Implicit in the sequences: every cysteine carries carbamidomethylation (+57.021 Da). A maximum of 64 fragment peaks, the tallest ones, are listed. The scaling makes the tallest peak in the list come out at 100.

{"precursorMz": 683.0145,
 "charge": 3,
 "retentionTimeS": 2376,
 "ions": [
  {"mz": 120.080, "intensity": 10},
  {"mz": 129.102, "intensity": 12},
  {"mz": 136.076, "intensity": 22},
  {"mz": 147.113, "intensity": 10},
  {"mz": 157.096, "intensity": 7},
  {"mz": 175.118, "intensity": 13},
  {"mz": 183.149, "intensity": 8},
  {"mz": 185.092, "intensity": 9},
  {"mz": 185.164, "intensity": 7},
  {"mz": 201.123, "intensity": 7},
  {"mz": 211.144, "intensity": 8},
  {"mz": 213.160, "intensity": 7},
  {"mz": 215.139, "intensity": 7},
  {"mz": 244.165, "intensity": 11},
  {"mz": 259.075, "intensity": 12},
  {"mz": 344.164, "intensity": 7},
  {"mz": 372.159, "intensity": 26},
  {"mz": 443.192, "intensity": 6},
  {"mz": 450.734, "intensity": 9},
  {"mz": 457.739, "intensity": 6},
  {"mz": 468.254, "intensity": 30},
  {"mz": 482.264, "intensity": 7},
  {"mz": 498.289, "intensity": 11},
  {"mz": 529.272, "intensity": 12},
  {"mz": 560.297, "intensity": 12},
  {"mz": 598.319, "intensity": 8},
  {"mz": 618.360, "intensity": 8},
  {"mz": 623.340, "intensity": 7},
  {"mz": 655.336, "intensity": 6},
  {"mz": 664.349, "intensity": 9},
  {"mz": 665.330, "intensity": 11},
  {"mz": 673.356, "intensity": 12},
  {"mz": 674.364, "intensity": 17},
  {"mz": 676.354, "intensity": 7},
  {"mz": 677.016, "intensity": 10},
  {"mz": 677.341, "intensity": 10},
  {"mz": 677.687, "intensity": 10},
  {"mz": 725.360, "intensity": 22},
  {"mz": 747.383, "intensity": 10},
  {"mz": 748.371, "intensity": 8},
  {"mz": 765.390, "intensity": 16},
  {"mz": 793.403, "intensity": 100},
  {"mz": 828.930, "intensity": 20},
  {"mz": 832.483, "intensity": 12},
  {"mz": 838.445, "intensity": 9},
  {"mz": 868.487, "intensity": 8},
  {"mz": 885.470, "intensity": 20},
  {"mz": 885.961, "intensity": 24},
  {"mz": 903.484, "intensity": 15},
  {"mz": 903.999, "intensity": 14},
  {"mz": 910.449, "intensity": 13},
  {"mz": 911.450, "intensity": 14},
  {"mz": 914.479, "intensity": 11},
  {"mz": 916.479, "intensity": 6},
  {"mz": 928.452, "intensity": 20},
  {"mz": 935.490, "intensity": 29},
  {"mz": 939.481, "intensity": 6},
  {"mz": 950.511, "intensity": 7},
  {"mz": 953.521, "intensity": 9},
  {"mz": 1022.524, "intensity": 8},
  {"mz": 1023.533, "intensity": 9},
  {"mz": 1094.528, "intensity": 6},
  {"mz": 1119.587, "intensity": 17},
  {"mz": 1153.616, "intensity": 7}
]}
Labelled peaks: 147.113 -> y1 | 244.165 -> y2 | 725.360 -> y7 | 838.445 -> y8 | 935.490 -> y9 | 468.254 -> y9^2+ | 1022.524 -> y10 | 1119.587 -> y11 | 560.297 -> y11^2+ | 677.341 -> y13^2+ | 765.390 -> b7 | 928.452 -> b8 | 129.102 -> y1-18 | 747.383 -> b7-18 | 748.371 -> b7-17 | 910.449 -> b8-18 | 1094.528 -> b10-18 | 215.139 -> a2 | 677.016 -> parent-18^3+ | 120.080 -> imm F | 136.076 -> imm Y | 911.450 -> b8-18 iso1 | 1023.533 -> y10 iso1
Peptide matches: {"EIISHNAYPSPLGYGGFPK": "99%"}
Modified residues: none; Chemical formula: C96H139N23O27; Precursor error: +0.3 ppm; Share of listed intensity explained: 38%; Precursor neutral mass: 2046.022 Da; Stretches of unproven order: E1-N6, G13-F17

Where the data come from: Recorded for this sample: run type: standard. Tandem mass spectra were obtained by HCD. These are synthetic peptides, not a digest.